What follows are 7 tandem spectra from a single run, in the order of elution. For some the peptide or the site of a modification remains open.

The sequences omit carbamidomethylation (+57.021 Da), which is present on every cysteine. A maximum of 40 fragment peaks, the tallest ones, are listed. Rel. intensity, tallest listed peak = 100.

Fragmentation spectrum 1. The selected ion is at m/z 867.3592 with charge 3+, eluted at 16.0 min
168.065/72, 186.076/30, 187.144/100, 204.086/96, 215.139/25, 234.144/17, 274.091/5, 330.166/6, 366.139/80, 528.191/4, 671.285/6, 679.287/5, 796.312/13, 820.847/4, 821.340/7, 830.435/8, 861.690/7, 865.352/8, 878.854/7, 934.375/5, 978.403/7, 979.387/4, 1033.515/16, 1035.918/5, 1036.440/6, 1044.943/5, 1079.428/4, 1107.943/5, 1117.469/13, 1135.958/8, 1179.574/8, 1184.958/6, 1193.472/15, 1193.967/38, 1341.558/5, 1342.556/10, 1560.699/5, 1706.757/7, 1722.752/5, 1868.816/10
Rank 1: TLNGGSDAQDGN[Deamidated]QPQHNGESNEDSK, probability 80%; TLNGGSDAQDGNQ[Deamidated]PQHNGESNEDSK, probability 5%
The fragments leave the site open.
Interpreted peaks, taking the likeliest candidate: y2+ +SK at 234.14, y6+ at 679.29, y8+ +GE at 865.35, y9+ +N at 979.39, y12+ +PQH at 1341.56, y12++ at 671.29, y15++ +GN[Deamidated]Q at 821.34, y16++ +D at 878.85, y18++ +AQ at 978.40, y19++ +D at 1035.92, y20++ +S at 1079.43, y21++ +G at 1107.94, y23++ +NG at 1193.47, b2+ +TL at 215.14, y17-NH3++ at 934.38, y23-NH3++ at 1184.96, a2+ at 187.14, p-NH3+++ at 861.69, y23++ M+1 at 1193.97

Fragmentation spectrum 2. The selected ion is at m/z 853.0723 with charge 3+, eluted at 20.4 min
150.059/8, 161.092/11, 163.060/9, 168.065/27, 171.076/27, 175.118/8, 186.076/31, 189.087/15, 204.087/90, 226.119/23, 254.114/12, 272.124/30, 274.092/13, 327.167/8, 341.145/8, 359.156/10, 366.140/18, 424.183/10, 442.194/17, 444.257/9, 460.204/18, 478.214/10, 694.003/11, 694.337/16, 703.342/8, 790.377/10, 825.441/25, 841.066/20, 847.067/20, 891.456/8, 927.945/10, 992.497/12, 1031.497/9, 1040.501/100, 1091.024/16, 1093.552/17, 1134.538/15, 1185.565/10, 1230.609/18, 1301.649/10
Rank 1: STTSTPQTSTTYAHTTSTTSAPTAR, probability 99%
Modified residues: none
Theoretical neutral mass: 2556.1940 Da
Bonds covered: 12 of 24
Interpreted peaks: y1+ +R at 175.12, y4+ +PTA at 444.26, y9+ at 891.46, y10+ +T at 992.50, y11+ +T at 1093.55, y12+ +H at 1230.61, y13+ +A at 1301.65, y18++ at 927.95, y20++ +PQ at 1040.50, y21++ +T at 1091.02, y22++ +S at 1134.54, y23+++ +T at 790.38, b2+ +ST at 189.09, b5+ +TST at 478.21, y20-H2O++ at 1031.50, b2-H2O+ at 171.08, b3-H2O+ at 272.12, b4-H2O+ at 359.16, b5-H2O+ at 460.20, a2+ at 161.09, p-H2O+++ at 847.07, int PQ at 226.12, int TPQ at 327.17

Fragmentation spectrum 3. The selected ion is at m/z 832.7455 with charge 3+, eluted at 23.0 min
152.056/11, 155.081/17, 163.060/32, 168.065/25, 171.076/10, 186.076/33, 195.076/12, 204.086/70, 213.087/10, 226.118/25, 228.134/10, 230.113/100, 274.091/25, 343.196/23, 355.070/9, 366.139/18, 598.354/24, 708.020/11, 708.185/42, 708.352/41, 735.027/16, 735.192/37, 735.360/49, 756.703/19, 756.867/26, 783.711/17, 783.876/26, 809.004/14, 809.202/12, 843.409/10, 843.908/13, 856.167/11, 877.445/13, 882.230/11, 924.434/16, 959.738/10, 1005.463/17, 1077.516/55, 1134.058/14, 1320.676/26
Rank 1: TQIPDTVN[Deamidated]GGNSGNLDGEKPPEKK, probability 40%; TQIPDTVNGGNSGN[Deamidated]LDGEKPPEKK, probability 10%; TQIPDTVNGGN[Deamidated]SGNLDGEKPPEKK, probability 10%
The fragments leave the site open.
Interpreted peaks, taking the likeliest candidate: y5+ at 598.35, y21++ at 1077.52, y22++ +I at 1134.06, b2+ +TQ at 230.11, b3+ +I at 343.20, b2-NH3+ at 213.09

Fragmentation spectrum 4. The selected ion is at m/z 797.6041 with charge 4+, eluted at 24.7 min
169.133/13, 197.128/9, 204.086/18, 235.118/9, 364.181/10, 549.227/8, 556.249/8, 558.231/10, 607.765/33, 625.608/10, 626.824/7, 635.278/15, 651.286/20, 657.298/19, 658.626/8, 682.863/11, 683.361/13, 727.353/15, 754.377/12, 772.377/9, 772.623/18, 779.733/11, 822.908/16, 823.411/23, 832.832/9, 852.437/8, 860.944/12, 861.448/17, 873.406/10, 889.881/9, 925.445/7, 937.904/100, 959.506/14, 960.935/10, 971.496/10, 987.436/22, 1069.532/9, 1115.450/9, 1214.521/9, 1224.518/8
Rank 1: HPYTGPSCSQVVPVCRPNPCQN[Deamidated]GATCSR, probability 80%; HPYTGPSCSQVVPVCRPN[Deamidated]PCQNGATCSR, probability 5%
The fragments leave the site open.
Interpreted peaks, taking the likeliest candidate: y6+ at 651.29, y16++ at 937.90, y16+++ at 625.61, y17++ +V at 987.44, y17+++ at 658.63, b2+ +HP at 235.12, b5+ +YTG at 556.25, b10+ at 1115.45, b10++ at 558.23, b11+ +V at 1214.52, b11++ at 607.77, b12++ +V at 657.30, b10-H2O++ at 549.23, int VP-CO at 169.13, int VP at 197.13

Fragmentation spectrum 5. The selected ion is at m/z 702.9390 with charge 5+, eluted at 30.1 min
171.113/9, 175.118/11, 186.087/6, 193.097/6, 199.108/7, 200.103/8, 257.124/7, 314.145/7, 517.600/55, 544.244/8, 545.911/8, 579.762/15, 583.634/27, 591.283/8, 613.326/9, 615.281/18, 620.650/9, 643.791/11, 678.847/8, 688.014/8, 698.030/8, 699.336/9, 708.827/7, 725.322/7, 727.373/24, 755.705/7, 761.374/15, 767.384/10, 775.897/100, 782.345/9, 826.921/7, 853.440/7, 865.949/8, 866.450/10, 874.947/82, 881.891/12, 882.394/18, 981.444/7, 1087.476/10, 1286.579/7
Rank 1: LSSAHN[Deamidated]GGSAFGAAGYGGAQPTPPMPTRPVSFHER, probability 75%
Interpreted peaks: y1+ +R at 175.12, y10++ at 613.33, y11++ +M at 678.85, y12++ +P at 727.37, y13++ +P at 775.90, y13+++ at 517.60, y15++ +PT at 874.95, y15+++ at 583.63, y19+++ at 688.01, y21+++ +GY at 761.37, b8+ at 725.32, b12+ at 1087.48, b12++ at 544.24, b13++ +A at 579.76, b14++ +A at 615.28, b15+ +G at 1286.58, b15++ at 643.79, b18++ +YGG at 782.35, b20++ +AQ at 881.89, y13-NH3++ at 767.38, y15-H2O++ at 865.95, p-H2O^5 at 699.34, int PT-CO at 171.11, int GGA at 186.09, int PT at 199.11, int AQ at 200.10, int GAQ at 257.12, int GGAQ at 314.15, y15-H2O++ M+1 at 866.45, b20++ M+1 at 882.39

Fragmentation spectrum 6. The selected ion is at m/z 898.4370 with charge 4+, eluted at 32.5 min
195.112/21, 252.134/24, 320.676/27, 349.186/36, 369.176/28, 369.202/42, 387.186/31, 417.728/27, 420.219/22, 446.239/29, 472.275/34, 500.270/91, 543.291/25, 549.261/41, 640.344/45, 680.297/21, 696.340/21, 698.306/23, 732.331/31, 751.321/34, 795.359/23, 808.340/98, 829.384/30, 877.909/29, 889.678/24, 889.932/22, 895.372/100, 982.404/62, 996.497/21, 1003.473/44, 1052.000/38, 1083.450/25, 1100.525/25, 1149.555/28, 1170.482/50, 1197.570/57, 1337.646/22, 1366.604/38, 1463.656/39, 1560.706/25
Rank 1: unidentified

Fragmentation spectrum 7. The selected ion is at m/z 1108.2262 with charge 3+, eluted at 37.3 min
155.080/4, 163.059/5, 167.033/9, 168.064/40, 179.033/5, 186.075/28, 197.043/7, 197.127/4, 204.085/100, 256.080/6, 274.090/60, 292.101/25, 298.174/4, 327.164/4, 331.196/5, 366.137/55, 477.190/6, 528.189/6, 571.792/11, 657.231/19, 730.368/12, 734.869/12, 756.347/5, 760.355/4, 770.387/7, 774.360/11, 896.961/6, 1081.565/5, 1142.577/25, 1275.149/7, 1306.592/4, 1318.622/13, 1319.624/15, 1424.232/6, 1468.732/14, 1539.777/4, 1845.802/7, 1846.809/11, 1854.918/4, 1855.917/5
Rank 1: SSSSQPVTPVSPVW[Trp->Kynurenin]SPGVAPTQPPAFPTSNPSK, probability 35%
Interpreted peaks: y3+ +PSK at 331.20, y7+ at 730.37, y11+ at 1142.58, y11++ at 571.79, y14+ +PTQ at 1468.73, y14++ at 734.87, y15+ +A at 1539.78, y15++ at 770.39, y18++ +PGV at 896.96, y25++ at 1275.15, b5+ at 477.19, b8+ +PVT at 774.36, b19+ at 1854.92, b8-H2O+ at 756.35, int PVT at 298.17, int PTQ at 327.16, b19+ M+1 at 1855.92

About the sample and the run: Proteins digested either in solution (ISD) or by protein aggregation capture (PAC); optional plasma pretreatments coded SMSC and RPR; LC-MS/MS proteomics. Enzyme used for proteolysis: trypsin. Ion dissociation was performed by HCD.